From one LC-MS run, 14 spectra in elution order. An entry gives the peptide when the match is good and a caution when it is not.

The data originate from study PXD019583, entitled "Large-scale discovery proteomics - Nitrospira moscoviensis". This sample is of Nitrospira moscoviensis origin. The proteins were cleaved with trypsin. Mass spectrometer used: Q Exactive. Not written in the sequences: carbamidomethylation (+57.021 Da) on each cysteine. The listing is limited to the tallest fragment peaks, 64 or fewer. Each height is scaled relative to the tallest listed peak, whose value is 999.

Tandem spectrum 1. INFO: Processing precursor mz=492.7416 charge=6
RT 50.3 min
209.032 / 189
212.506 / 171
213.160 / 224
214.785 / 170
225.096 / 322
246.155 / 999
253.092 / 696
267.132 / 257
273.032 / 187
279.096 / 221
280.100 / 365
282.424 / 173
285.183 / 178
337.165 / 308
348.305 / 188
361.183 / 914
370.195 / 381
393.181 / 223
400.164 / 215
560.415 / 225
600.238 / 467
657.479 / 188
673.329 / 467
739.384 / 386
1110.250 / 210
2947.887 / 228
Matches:
  DHFEAILDHKKEEMGVTHETQLDAR isolated at M+2	60%
What each peak is: 225.096 = a2 | 246.155 = y2 | 253.092 = b2 | 361.183 = y3 | 400.164 = b3 | 600.238 = b5

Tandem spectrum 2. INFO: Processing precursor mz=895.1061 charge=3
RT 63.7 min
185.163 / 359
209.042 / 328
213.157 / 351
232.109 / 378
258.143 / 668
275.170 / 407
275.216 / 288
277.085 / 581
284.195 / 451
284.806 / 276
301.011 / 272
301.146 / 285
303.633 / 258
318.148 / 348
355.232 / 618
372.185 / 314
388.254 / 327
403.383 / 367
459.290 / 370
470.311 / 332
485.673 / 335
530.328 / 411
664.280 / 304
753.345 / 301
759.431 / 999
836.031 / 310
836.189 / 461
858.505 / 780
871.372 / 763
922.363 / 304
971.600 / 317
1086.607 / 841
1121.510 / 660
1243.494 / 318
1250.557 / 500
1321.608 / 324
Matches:
  GIM[Oxidation]EGTGKPEYGTCVDIVTQAAIQK isolated at M+1	90%
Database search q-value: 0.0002 | Protein match: K(+)-insensitive pyrophosphate-energized proton pump (hppA, A0A0K2GGC2) | Taxon: Nitrospira moscoviensis
What each peak is: 258.143 = y2-NH3 | 275.170 = y2 | 318.148 = b3 | 372.185 = internal-TQAA | 388.254 = y3 | 459.290 = y4 | 530.328 = y5 | 759.431 = y7 | 858.505 = y8 | 1086.607 = y10

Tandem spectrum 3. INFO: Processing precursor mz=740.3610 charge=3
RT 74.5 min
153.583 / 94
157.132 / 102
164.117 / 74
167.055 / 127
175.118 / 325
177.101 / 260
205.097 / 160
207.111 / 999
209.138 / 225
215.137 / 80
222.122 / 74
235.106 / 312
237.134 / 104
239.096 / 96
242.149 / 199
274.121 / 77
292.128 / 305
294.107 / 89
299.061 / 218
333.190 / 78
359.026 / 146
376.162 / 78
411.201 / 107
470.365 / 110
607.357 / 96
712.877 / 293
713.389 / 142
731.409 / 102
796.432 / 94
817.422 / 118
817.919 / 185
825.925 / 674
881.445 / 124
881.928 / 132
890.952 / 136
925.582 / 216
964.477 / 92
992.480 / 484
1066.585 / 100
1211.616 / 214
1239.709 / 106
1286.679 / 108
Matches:
  SFGFEPEGRPWSPHFTLAR isolated at M+1	90%
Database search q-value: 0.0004 | Protein match: RNA 2',3'-cyclic phosphodiesterase (NITMOv2_2524, A0A0K2GEC6) | Taxon: Nitrospira moscoviensis
What each peak is: 175.118 = y1 | 177.101 = internal-FG-CO | 205.097 = internal-FG | 207.111 = a2 | 215.137 = internal-TL | 235.106 = b2 | 274.121 = b3-H2O | 292.128 = b3 | 607.357 = y5 | 712.877 = y12++ | 825.925 = y14++ | 881.445 = y15-H2O++ | 881.928 = y15-NH3++ | 992.480 = y17++ | 1211.616 = y10

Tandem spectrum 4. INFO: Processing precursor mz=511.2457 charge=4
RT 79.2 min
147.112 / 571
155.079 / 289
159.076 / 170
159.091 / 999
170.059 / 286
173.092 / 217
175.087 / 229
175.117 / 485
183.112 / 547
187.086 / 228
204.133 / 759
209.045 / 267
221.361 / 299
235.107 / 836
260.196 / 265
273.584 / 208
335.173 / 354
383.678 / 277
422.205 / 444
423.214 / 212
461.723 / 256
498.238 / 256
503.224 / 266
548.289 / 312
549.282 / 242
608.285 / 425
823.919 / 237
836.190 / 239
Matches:
  EAYKHFDNLAMLWSMGK isolated at M+1	90%
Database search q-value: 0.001 | Protein match: Sulfate adenylyltransferase subunit 2 (cysD, A0A0K2G762) | Taxon: Nitrospira moscoviensis
What each peak is: 147.112 = y1 | 159.091 = W immonium | 173.092 = a2 | 204.133 = y2 | 335.173 = y3 | 422.205 = y4 | 503.224 = b8++ | 608.285 = y5

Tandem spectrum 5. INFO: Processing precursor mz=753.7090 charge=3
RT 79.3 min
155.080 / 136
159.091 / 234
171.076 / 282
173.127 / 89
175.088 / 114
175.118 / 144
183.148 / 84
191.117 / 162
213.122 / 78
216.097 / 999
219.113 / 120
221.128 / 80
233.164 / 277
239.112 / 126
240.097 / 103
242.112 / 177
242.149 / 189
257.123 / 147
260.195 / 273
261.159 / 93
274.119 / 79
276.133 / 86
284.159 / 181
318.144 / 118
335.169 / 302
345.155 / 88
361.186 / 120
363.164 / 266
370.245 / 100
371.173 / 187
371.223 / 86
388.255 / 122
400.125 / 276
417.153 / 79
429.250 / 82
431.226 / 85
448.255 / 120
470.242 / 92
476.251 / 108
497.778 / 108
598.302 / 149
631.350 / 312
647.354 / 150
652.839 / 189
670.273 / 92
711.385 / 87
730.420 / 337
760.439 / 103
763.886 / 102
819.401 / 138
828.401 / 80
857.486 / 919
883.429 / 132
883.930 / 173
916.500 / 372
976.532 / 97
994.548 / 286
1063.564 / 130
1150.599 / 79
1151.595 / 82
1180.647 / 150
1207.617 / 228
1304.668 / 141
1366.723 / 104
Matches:
  SGAFLQQCWSVHPLCVQIK isolated at M+1	98%
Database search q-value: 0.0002 | Protein match: Uncharacterized protein (NITMOv2_0582, A0A0K2G7T6) | Taxon: Nitrospira moscoviensis
What each peak is: 159.091 = W immonium | 216.097 = b3 | 260.195 = y2 | 276.133 = internal-GAF | 335.169 = a4 | 345.155 = b4-H2O | 363.164 = b4 | 370.245 = y3-H2O | 371.173 = internal-PLC | 371.223 = y3-NH3 | 388.255 = y3 | 417.153 = internal-QQC | 429.250 = y7++ | 448.255 = a5 | 470.242 = internal-PLCV | 476.251 = b5 | 497.778 = y8++ | 598.302 = internal-PLCVQ | 647.354 = y5 | 711.385 = internal-PLCVQI | 760.439 = y6 | 763.886 = y12++ | 819.401 = y13-NH3++ | 857.486 = y7 | 883.429 = y14-NH3++ | 883.930 = y14-NH3++ 13C | 994.548 = y8 | 1180.647 = y10 | 1366.723 = y11

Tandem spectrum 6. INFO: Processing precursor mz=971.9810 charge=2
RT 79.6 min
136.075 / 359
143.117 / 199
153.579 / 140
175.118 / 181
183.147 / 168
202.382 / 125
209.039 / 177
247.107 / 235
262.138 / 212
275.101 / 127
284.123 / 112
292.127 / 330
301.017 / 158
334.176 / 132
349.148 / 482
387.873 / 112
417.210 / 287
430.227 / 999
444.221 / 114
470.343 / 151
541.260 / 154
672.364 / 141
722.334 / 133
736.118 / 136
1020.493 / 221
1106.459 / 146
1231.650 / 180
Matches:
  QYGIYSPIGQLYEPADK isolated at M+1	90%
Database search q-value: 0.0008 | Protein match: Pyruvate dehydrogenase E1 component (pdhA, A0A0K2GIK6) | Taxon: Nitrospira moscoviensis
What each peak is: 136.075 = Y immonium | 262.138 = y2 | 275.101 = b2-NH3 | 284.123 = internal-PAD | 292.127 = b2 | 334.176 = internal-YGI | 349.148 = b3 | 430.227 = y4 | 444.221 = b4-H2O | 541.260 = y5-H2O | 672.364 = internal-PIGQLY | 722.334 = y6 | 1020.493 = y9

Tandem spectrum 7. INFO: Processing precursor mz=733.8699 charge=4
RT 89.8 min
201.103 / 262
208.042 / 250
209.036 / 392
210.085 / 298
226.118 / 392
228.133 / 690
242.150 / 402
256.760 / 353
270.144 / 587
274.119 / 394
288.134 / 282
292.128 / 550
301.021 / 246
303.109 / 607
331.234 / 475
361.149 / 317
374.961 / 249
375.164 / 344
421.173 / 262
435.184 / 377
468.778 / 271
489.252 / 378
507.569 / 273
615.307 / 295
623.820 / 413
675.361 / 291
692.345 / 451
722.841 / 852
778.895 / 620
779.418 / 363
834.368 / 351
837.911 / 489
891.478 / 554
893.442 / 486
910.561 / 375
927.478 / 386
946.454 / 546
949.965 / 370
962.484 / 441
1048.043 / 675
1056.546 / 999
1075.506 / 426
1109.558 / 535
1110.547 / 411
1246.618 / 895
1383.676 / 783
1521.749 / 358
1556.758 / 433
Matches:
  AQESGFSIGTTGSVLIHHFGMVTQDAIK isolated at M+1	90%
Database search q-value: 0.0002 | Protein match: Glycosyl transferase family 2 (NITMOv2_3513, A0A0K2GG31) | Taxon: Nitrospira moscoviensis
What each peak is: 274.119 = internal-SGF-H2O | 288.134 = internal-GMV | 292.128 = internal-SGF | 331.234 = y3 | 615.307 = y11-NH3++ | 623.820 = y11++ | 675.361 = y6 | 692.345 = y12++ | 962.484 = y9 | 1048.043 = y20-NH3++ | 1056.546 = y20++ | 1109.558 = y10 | 1246.618 = y11 | 1383.676 = y12

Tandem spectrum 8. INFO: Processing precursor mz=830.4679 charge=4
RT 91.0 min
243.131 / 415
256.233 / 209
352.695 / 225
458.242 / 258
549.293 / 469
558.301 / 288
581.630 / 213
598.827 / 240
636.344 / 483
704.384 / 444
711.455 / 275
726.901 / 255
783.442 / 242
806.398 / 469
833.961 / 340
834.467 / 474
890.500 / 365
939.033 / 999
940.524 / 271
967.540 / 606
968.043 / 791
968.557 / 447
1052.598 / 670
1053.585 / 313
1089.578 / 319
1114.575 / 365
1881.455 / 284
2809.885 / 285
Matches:
  ERPHLAPNLSVGLGPITLPEMIDRPQLVVR isolated at M+1	90%
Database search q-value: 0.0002 | Protein match: ABC-type transport auxiliary lipoprotein component domain-containing protein (NITMOv2_0079, A0A0K2G6C7) | Taxon: Nitrospira moscoviensis
What each peak is: 352.695 = b6++ | 458.242 = b8++ | 549.293 = b10-H2O++ | 558.301 = b10++ | 598.827 = b11-H2O++ | 636.344 = b12++ | 704.384 = b6 | 711.455 = y6 | 726.901 = y12++ | 783.442 = y13++ | 833.961 = y14++ | 834.467 = y14++ 13C | 890.500 = y15++ | 939.033 = y16++ | 967.540 = y17++ | 968.043 = y17++ 13C | 1052.598 = y19++

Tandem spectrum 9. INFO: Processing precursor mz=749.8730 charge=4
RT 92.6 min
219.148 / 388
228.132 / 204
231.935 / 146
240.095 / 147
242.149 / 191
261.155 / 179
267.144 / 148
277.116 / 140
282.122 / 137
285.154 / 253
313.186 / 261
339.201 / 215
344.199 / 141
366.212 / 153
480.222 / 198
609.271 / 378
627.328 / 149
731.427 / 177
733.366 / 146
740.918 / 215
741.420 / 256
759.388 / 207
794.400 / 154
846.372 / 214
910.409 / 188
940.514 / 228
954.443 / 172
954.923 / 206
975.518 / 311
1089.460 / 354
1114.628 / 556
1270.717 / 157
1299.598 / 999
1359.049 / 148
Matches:
  VFKPVFEQLAQQSGHPIGFFEEMSSR isolated at M+1	60%
What each peak is: 219.148 = a2 | 228.132 = b4-NH3++ | 242.149 = internal-QL | 277.116 = internal-FE | 313.186 = internal-QLA | 344.199 = internal-PVF | 480.222 = y4 | 609.271 = y5 | 846.372 = y15-NH3++ | 910.409 = y16-NH3++ | 954.443 = y17++ | 975.518 = b8 | 1089.460 = y9 | 1299.598 = y11

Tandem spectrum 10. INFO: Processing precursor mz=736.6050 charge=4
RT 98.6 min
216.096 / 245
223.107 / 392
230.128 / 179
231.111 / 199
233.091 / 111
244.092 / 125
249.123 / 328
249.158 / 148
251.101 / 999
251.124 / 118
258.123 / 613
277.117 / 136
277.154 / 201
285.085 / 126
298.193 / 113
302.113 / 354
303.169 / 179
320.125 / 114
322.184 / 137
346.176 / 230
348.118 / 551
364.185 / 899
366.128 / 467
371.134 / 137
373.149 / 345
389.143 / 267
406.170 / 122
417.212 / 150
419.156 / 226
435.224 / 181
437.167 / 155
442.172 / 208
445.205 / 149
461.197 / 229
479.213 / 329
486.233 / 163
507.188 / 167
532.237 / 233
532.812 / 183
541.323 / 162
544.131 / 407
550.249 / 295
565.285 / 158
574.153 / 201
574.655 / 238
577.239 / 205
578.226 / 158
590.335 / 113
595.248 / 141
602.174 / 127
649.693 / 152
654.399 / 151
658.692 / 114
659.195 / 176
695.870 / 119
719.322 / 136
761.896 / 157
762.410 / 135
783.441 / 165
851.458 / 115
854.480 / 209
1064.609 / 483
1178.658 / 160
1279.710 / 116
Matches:
  EFFSSSQLSQFMDQTNPLAEITHKR isolated at M+2	70%
  EFFSSSQ[Deamidated]LSQFMDQTNPLAEITHKR isolated at M+1	10%
  EFFSSSQLSQ[Deamidated]FMDQTNPLAEITHKR isolated at M+1	10%
Protein match: DNA-directed RNA polymerase subunit beta (rpoB, A0A0K2GAJ6) | Taxon: Nitrospira moscoviensis
What each peak is, assuming the first: 249.123 = a2 | 277.117 = b2 | 406.170 = b3-H2O | 532.812 = y9++ | 541.323 = y4 | 654.399 = y5 | 695.870 = y12-NH3++ | 761.896 = y13++ | 783.441 = y6 | 854.480 = y7 | 1064.609 = y9 | 1178.658 = y10 | 1279.710 = y11

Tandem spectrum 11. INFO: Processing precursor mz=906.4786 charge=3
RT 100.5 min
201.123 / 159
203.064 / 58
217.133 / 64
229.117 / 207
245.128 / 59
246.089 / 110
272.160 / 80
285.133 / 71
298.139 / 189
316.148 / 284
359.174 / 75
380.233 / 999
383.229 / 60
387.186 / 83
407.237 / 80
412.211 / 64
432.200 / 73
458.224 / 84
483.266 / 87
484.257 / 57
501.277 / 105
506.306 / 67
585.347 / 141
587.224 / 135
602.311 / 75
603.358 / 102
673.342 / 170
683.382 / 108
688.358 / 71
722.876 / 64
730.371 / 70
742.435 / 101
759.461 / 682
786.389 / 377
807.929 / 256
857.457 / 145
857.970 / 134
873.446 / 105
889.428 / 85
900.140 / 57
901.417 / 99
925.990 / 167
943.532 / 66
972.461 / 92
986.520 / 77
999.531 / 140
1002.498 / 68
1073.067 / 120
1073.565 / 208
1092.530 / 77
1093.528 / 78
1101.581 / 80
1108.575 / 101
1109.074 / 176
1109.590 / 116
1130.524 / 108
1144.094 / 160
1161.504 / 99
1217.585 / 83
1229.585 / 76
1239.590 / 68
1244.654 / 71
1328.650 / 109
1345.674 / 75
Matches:
  LDSLAAFFHVGIVPTGSEDPFALRR isolated at M+2	99%
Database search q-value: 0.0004 | Protein match: Glycine--tRNA ligase beta subunit (glyS, A0A0K2GG37) | Taxon: Nitrospira moscoviensis
What each peak is: 201.123 = a2 | 203.064 = internal-DS | 217.133 = internal-PF-CO | 229.117 = b2 | 245.128 = internal-PF | 272.160 = internal-SLA | 285.133 = internal-FH | 298.139 = b3-H2O | 316.148 = b3 | 380.233 = y6++ | 387.186 = internal-DSLA | 407.237 = internal-HVGI | 432.200 = internal-FFH | 585.347 = internal-PFALR | 587.224 = internal-PTGSED | 673.342 = y12++ | 722.876 = y13++ | 742.435 = y6-NH3 | 759.461 = y6 | 807.929 = y15++ | 857.457 = y16++ | 900.140 = precursor-NH3+++ | 925.990 = y17++ | 999.531 = y18++ | 1002.498 = b9 | 1073.067 = y19++ | 1073.565 = y19++ 13C | 1108.575 = y20++ | 1109.074 = y20++ 13C | 1144.094 = y21++ | 1328.650 = y12-NH3 | 1345.674 = y12

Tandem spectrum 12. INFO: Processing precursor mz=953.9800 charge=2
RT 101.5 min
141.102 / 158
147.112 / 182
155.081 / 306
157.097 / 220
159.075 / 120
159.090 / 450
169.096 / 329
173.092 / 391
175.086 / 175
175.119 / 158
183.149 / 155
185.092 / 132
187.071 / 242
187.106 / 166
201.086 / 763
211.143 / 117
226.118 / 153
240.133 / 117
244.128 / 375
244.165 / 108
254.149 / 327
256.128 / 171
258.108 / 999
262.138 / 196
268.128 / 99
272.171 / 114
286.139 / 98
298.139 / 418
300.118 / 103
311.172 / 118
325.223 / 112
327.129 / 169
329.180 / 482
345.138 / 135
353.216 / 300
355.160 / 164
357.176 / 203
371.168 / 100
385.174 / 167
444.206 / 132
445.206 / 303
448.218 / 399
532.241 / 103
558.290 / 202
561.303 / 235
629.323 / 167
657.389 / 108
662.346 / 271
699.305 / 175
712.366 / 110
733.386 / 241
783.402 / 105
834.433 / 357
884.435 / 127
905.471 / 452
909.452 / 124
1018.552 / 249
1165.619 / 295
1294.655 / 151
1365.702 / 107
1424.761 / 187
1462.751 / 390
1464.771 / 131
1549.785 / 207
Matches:
  AEGVSPAEFLATATLWDK isolated at M+1	99%
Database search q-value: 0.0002 | Protein match: Uncharacterized protein (NITMOv2_0732, A0A0K2G884) | Taxon: Nitrospira moscoviensis
What each peak is: 141.102 = internal-PA-CO | 147.112 = y1 | 157.097 = internal-GV | 159.075 = internal-EG-CO | 159.090 = W immonium | 169.096 = internal-PA | 173.092 = a2 | 185.092 = internal-SP | 187.071 = internal-EG | 187.106 = internal-VS | 201.086 = b2 | 244.128 = y2-H2O | 256.128 = internal-SPA | 258.108 = b3 | 262.138 = y2 | 268.128 = internal-EGV-H2O | 286.139 = internal-EGV | 298.139 = internal-PAE | 329.180 = a4 | 357.176 = b4 | 444.206 = b5 | 445.206 = internal-PAEF | 448.218 = y3 | 558.290 = internal-PAEFL | 561.303 = y4 | 629.323 = internal-PAEFLA | 662.346 = y5 | 733.386 = y6 | 834.433 = y7 | 905.471 = y8 | 909.452 = y17-NH3++ | 1018.552 = y9 | 1165.619 = y10 | 1294.655 = y11 | 1365.702 = y12 | 1462.751 = y13 | 1549.785 = y14

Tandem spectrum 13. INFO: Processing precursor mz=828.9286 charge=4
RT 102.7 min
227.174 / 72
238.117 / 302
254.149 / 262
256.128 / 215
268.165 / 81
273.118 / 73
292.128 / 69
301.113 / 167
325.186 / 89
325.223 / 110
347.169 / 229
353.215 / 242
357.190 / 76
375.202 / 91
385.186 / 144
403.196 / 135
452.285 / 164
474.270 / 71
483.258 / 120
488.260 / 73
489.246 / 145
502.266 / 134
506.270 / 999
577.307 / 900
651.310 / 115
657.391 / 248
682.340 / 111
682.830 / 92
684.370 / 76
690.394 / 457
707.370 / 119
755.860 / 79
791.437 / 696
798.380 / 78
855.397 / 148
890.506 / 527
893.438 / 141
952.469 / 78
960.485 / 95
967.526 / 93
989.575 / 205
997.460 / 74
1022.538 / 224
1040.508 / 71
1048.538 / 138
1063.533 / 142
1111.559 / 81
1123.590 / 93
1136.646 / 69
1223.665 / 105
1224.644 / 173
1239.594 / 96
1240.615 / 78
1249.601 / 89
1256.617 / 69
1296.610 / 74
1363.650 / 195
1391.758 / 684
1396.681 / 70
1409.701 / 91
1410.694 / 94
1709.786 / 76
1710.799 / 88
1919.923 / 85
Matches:
  AQFPSESHLLEGLGENPLPASFVVTLAPSFR isolated at M+2	90%
  AQFPSESHLLEGLGEN[Deamidated]PLPASFVVTLAPSFR isolated at M+1	5%
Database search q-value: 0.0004 | Protein match: Cell division protein FtsX (NITMOv2_3560, A0A0K2GH69) | Taxon: Nitrospira moscoviensis
What each peak is, assuming the first: 227.174 = internal-LL | 238.117 = internal-PAS-H2O | 256.128 = internal-PAS | 301.113 = internal-GEN | 325.186 = internal-NPL | 347.169 = b3 | 403.196 = internal-PASF | 488.260 = y4-H2O | 489.246 = y4-NH3 | 502.266 = internal-PASFV | 506.270 = y4 | 577.307 = y5 | 651.310 = internal-PSESHL | 690.394 = y6 | 791.437 = y7 | 798.380 = b15++ | 855.397 = b16++ | 890.506 = y8 | 960.485 = b18++ | 989.575 = y9 | 997.460 = b9 | 1136.646 = y10 | 1223.665 = y11 | 1239.594 = b11 | 1296.610 = b12 | 1391.758 = y13 | 1409.701 = b13 | 1410.694 = b13 13C | 1709.786 = b16 | 1710.799 = b16 13C | 1919.923 = b18

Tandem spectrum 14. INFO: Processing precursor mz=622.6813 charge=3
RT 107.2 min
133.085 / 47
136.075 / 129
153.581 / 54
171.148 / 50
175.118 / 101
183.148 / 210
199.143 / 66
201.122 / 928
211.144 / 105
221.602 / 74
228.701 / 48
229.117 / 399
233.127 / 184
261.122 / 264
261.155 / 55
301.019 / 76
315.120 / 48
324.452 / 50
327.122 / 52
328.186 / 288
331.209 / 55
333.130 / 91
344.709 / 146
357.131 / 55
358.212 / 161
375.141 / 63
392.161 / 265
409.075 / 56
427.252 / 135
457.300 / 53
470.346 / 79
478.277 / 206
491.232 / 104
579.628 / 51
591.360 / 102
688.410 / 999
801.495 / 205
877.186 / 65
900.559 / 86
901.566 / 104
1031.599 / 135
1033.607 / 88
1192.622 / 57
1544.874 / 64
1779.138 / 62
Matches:
  DIVVFPYMVLPLFVGR isolated at M+1	99%
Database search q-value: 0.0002 | Protein match: Lon protease (lon, A0A0K2GGH6) | Taxon: Nitrospira moscoviensis
What each peak is: 136.075 = Y immonium | 171.148 = internal-VV-CO | 175.118 = y1 | 183.148 = internal-LP-CO | 199.143 = internal-VV | 201.122 = a2 | 211.144 = internal-LP | 229.117 = b2 | 233.127 = internal-PY-CO | 261.122 = internal-PY | 328.186 = b3 | 331.209 = y3 | 344.709 = y6++ | 358.212 = internal-PLF | 392.161 = internal-PYM | 427.252 = b4 | 478.277 = y4 | 491.232 = internal-PYMV | 591.360 = y5 | 688.410 = y6 | 801.495 = y7 | 900.559 = y8 | 901.566 = y8 13C | 1031.599 = y9